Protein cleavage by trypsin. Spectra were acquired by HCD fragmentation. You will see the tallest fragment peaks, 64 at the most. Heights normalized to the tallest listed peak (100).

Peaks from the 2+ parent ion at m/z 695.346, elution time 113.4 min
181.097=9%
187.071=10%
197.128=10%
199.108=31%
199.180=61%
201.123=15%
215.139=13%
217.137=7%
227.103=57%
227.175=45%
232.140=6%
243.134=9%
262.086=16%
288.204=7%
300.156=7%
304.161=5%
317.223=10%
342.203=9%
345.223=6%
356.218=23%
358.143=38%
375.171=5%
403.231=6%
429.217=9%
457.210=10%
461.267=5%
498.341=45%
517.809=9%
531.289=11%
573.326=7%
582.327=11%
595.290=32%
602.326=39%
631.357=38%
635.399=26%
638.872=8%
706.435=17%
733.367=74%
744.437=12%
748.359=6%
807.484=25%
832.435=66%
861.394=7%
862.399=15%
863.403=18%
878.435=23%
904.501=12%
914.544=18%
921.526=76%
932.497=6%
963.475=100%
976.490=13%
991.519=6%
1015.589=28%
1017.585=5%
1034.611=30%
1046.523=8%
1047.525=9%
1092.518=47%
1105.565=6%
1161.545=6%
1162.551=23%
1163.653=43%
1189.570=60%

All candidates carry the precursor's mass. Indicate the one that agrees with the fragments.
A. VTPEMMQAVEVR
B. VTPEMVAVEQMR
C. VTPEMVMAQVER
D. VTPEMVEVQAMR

C; VTPEMVMAQVER.

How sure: almost certain
Fragment matches: 963.475 [y8]; 733.367 [y6]; 832.435 [y7]; 1189.570 [y10]; 1092.518 [y9]; 602.326 [y5]; 358.143 [internal-PEM]; 595.290 [y10^2+]; 201.123 [b2]; 531.289 [y4]; 457.210 [internal-PEMV]; 403.231 [y3]; 304.161 [y2]
Likely interfering peptide: DAVNISFSPDAVR, charge 2, m/z 695.85; its peaks: 187.071 [b2]; 345.223 [y3]; 878.435 [y8]; 991.519 [y9]; 1105.565 [y10]